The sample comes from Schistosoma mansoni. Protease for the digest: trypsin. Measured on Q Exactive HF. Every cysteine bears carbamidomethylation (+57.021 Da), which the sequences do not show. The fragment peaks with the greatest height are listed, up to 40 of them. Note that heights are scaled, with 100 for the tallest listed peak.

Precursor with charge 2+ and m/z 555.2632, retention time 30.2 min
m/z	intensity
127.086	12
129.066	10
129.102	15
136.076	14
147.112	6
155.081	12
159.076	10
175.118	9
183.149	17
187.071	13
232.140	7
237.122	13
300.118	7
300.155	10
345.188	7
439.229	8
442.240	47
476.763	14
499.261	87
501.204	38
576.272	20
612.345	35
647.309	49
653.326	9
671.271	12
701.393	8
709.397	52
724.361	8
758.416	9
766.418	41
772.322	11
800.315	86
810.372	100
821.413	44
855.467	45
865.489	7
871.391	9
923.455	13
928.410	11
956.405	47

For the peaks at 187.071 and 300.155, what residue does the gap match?
With a residue mass of 113.084, leucine or isoleucine (L/I) matches the gap of 113.084.

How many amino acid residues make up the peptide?
Length: 10 residues.

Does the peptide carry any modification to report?
Modifications to report: none.

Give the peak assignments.
175.118 [y(1)] | 232.140 [y(2)] | 576.272 [y(5)] | 647.309 [y(6)] | 810.372 [y(7)] | 923.455 [y(8)] | 187.071 [b(2)] | 300.155 [b(3)] | 159.076 [a(2)] | 136.076 [imm(Y)]

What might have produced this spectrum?
DAIYANTEGR
Est. probability: 0.99
Not ruled out: none found

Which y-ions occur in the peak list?
y1, y2, y5, y6, y7 and y8.